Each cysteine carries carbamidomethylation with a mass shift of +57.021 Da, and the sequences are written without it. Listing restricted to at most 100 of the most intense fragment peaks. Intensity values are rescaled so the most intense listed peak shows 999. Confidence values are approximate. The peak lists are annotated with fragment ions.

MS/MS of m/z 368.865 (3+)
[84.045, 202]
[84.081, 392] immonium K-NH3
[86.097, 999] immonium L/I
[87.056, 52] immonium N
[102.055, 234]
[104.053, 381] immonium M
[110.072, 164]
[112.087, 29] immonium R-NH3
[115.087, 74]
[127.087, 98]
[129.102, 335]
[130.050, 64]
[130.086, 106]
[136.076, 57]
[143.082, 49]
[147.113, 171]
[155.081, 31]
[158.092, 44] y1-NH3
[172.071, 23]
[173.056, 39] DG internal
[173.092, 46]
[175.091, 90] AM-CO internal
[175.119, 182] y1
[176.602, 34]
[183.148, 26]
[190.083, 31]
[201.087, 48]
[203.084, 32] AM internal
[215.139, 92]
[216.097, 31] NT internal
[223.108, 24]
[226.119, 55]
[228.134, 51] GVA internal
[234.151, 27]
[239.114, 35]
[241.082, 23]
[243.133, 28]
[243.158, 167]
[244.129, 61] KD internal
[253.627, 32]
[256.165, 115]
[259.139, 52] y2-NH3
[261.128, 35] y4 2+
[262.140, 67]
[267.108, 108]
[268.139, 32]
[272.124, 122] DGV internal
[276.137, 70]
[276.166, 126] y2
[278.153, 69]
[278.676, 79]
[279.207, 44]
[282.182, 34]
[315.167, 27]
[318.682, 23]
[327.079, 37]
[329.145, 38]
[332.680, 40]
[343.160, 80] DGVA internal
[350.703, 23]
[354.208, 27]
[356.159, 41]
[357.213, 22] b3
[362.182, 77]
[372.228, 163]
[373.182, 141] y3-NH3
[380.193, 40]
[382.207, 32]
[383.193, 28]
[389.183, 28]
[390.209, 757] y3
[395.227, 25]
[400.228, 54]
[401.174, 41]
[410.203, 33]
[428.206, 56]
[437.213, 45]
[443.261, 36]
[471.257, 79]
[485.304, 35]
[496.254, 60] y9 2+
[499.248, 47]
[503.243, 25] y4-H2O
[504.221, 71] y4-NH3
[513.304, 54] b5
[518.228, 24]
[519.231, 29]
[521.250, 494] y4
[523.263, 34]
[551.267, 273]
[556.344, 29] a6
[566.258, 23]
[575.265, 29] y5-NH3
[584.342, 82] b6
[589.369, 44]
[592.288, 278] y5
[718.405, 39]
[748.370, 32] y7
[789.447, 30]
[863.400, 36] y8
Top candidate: IKDGVAMNTR
Match confidence: very high
Formula: C45H81N15O15S
Calculated monoisotopic mass: 1103.5757 Da
Share of listed intensity explained: 52%
Cleavages seen: 8 of 9
From protein: Putative chorismate binding enzyme (PBR_0201, D8DV43)
Position in protein: 10-19
Organism: Segatella baroniae

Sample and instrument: The sample derives from Segatella baroniae B14. Conditions of this sample: strain: B14; material: cells; medium: M2-B. The sample was digested using trypsin. Fragmentation: HCD; instrument: Q Exactive HF.